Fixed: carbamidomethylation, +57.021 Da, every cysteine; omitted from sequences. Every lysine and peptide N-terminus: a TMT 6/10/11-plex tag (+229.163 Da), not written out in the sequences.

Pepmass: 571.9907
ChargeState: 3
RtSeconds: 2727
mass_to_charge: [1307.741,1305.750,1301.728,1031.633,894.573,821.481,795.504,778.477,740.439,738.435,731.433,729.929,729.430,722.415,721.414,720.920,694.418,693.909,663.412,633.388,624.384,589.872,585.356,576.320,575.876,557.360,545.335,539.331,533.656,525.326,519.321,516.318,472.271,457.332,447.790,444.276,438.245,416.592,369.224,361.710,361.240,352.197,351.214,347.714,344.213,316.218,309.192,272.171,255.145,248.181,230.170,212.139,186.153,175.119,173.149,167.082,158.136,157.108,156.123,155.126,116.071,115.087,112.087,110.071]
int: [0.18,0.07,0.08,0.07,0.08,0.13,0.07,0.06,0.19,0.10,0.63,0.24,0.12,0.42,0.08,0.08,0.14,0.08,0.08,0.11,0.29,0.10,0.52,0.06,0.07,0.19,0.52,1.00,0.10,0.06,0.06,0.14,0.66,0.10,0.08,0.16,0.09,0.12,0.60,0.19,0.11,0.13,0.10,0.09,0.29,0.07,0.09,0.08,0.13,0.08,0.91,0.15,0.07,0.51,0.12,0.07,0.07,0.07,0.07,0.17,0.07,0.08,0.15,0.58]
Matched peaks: 110.07: imm H | 112.09: imm R-NH3 | 157.11: y1-H2O | 175.12: y1 | 230.17: tag ion | 255.15: y2-NH3 | 272.17: y2 | 316.22: a1 | 344.21: b1 | 351.21: y3-H2O | 352.20: y3-NH3 | 361.71: b4^2 | 369.22: y3 | 438.25: y4-H3PO4 | 444.28: a2 | 447.79: y6-H3PO4^2 | 457.33: int(VK) | 472.27: b2 | 516.32: y7-H3PO4^2 | 539.33: parent-H3PO4^3 | 557.36: a3 | 585.36: b3 | 589.87: b6^2 | 624.38: b7-H3PO4^2 | 694.42: a4 | 722.42: b4 | 795.50: y5-H3PO4 | 821.48: b5 | 894.57: y6-H3PO4 | 1031.63: y7-H3PO4
Sequences that fit: {"NQIHVKS(+79.97)PPR": "99%"}
Modified residues: phosphorylation on S7; Theoretical neutral mass: 1712.9493 Da; Precursor mass error: +0.6 ppm; Share of listed intensity explained: 65%; From protein: COP9 signalosome complex subunit 1 (GPS1, Q13098); Protein positions: 462-471; Residues whose order the peaks leave open: none

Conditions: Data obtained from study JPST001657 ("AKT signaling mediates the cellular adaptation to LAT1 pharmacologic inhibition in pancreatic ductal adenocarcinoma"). Sample species: Homo sapiens. The study asks how pancreatic cancer cells adapt to pharmacologic inhibition of the amino acid transporter LAT1. MIA PaCa-2 cells were treated with the LAT1 inhibitor JPH203, and a second experiment combined it with the AKT inhibitor MK-2206. Each experiment is one TMT-multiplexed set: the phosphoproteomics set was enriched by IMAC and run as several fractions, and the combination set was run as two runs. The enzyme used for digestion was trypsin. The spectra were recorded on Q Exactive.